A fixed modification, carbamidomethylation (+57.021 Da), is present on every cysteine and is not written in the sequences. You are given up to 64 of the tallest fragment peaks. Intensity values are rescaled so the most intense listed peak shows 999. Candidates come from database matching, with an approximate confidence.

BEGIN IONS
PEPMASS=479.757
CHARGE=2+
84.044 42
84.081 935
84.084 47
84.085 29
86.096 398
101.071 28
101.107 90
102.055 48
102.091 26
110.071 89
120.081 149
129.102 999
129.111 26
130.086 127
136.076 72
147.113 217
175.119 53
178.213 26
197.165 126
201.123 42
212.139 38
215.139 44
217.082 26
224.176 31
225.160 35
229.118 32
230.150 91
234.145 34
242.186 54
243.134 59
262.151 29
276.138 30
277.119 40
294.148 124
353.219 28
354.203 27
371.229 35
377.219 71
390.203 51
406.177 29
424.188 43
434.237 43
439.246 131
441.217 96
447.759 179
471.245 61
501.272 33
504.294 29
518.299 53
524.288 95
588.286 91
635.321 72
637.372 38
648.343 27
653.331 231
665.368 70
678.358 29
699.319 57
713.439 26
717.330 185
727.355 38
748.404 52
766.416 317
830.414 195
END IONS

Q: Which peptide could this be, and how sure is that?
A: KLEFFM[+15.9949]K
Reliability: high
Runners-up: none

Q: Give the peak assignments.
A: 147.113 -> y1 | 294.148 -> y2 | 441.217 -> y3 | 588.286 -> y4 | 717.330 -> y5 | 830.414 -> y6 | 242.186 -> b2 | 371.229 -> b3 | 518.299 -> b4 | 665.368 -> b5 | 129.102 -> y1-H2O | 130.086 -> y1-NH3 | 230.150 -> y2-CH4SO | 276.138 -> y2-H2O | 277.119 -> y2-NH3 | 377.219 -> y3-CH4SO | 424.188 -> y3-NH3 | 524.288 -> y4-CH4SO | 653.331 -> y5-CH4SO | 699.319 -> y5-H2O | 766.416 -> y6-CH4SO | 224.176 -> b2-H2O | 225.160 -> b2-NH3 | 353.219 -> b3-H2O | 354.203 -> b3-NH3 | 501.272 -> b4-NH3 | 648.343 -> b5-NH3 | 748.404 -> b6-CH4SO | 101.107 -> a1 | 637.372 -> a5 | 447.759 -> parent-CH4SO++ | 471.245 -> parent-NH3++ | 390.203 -> internal-LEF | 84.044 -> immonium E-H2O | 84.081 -> immonium K-NH3 | 86.096 -> immonium L/I | 102.055 -> immonium E | 120.081 -> immonium F

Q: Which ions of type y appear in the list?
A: y1, y2, y3, y4, y5 and y6.

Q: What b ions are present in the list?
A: b2, b3, b4 and b5.